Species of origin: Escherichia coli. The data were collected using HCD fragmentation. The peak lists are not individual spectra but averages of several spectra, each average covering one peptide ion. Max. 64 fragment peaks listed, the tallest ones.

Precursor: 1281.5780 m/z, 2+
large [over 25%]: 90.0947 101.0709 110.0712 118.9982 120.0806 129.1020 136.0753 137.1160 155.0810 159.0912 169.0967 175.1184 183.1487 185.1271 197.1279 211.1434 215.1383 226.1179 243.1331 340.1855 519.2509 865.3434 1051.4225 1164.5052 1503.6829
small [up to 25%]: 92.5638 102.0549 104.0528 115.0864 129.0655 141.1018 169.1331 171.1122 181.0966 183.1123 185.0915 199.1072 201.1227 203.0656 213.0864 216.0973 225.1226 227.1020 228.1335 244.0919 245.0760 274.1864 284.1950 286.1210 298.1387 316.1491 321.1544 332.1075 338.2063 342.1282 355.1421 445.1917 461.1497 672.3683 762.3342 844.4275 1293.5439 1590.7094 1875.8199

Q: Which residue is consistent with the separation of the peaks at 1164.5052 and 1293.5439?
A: With a residue mass of 129.0426, glutamate (E) matches the gap of 129.0387.

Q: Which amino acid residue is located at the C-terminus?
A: The residue is arginine (R).

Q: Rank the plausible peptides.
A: EILSDEPGMSPLEIWCNESQER, 0.99

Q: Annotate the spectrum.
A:
mz,ion
101.0709,Q immonium
102.0549,a1
104.0528,M immonium
159.0912,W immonium
175.1184,y1
215.1383,a2
225.1226,b2-18
243.1331,b2
286.1210,internal PGM
298.1387,internal LSD-18
316.1491,internal LSD
332.1075,internal SDE
338.2063,b3-18
340.1855,internal PLE
342.1282,internal DEP
445.1917,internal LSDE
519.2509,y4
762.3342,y6
865.3434,y7
1051.4225,y8
1164.5052,y9
1293.5439,y10
1503.6829,y12
1590.7094,y13
1875.8199,y16

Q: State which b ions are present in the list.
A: b2.

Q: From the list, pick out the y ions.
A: y1, y4, y6, y7, y8, y9, y10, y12, y13 and y16.

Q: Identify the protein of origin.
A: Phosphoribosylformylglycinamidine synthase (purL, P15254), residues 529 to 550.

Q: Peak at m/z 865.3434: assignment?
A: Ion y7 is the peak at m/z 865.3434: the last 7 residues (CNESQER), charge 1+.